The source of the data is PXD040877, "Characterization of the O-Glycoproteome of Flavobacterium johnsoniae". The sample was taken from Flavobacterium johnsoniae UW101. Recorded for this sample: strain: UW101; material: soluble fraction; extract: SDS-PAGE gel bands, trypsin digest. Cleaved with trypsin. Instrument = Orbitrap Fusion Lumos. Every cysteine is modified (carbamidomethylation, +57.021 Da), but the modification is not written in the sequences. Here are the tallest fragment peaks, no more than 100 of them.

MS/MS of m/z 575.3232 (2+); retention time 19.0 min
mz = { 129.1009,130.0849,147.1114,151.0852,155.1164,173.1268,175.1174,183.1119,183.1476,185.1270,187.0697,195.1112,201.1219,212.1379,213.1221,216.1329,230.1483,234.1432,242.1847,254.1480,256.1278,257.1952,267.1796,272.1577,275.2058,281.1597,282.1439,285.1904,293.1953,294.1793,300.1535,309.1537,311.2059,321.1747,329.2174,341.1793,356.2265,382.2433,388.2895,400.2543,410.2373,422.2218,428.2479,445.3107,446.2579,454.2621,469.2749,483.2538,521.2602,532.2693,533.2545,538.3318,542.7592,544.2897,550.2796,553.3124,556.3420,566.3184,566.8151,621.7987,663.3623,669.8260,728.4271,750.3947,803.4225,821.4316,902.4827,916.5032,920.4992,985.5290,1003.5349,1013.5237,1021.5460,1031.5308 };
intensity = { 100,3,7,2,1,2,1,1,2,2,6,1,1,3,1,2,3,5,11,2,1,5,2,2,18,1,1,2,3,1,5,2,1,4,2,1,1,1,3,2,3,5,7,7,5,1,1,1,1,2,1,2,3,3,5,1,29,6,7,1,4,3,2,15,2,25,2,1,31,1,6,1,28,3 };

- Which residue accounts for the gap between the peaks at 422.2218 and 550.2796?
  The gap amounts to 128.0578; the matching residue is glutamine (Q) at residue mass 128.0586.

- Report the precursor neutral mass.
  The neutral mass is 1148.632 Da, from (m/z − 1.00728) × 2.

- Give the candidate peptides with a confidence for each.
  KTVASLQTSSK
Chance of being right: 99%
Lower-ranked matches: none close

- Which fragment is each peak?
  {"129.1009": "y1-H2O", "130.0849": "y1-NH3", "147.1114": "y1", "173.1268": "internal-TV-CO", "183.1119": "internal-TV-H2O", "201.1219": "internal-TV", "212.1379": "b2-H2O", "213.1221": "b2-NH3", "216.1329": "y2-H2O", "230.1483": "b2", "234.1432": "y2", "254.1480": "internal-TVA-H2O", "272.1577": "internal-TVA", "311.2059": "b3-H2O", "321.1747": "y3", "329.2174": "b3", "382.2433": "b4-H2O", "400.2543": "b4", "422.2218": "y4", "469.2749": "b5-H2O", "532.2693": "y5-H2O", "533.2545": "y5-NH3", "550.2796": "y5", "566.3184": "precursor-H2O²⁺", "566.8151": "precursor-NH3²⁺", "663.3623": "y6", "728.4271": "b7", "750.3947": "y7", "803.4225": "y8-H2O", "821.4316": "y8", "902.4827": "y9-H2O", "916.5032": "b9", "920.4992": "y9", "985.5290": "b10-H2O", "1003.5349": "b10", "1021.5460": "y10"}

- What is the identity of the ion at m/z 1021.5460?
  The signal at m/z 1021.5460 is annotated y10: the last 10 residues (TVASLQTSSK), charge 1+.